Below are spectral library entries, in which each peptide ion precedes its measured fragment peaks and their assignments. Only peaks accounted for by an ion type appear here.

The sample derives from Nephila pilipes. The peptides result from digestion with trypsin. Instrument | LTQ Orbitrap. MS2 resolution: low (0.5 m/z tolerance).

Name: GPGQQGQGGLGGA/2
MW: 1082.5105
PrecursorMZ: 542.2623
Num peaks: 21
204.1 14 y3
317.1 4 y4
340.2 30 b4
374.3 10 y5
431.3 83 y6
451.3 5 b5-NH3
468.2 39 b5
533.2 100 precursor-H2O++
599.3 7 y8-NH3
616.2 41 y8
635.2 11 b7-H2O
636.1 17 b7-NH3
653.2 97 b7
744.4 50 y9
749.5 4 b9-H2O
767.4 7 b9
862.4 7 b10-H2O
863.4 14 b10-NH3
880.4 61 b10
920.5 6 b11-NH3
937.5 29 b11
Probability correct: 99%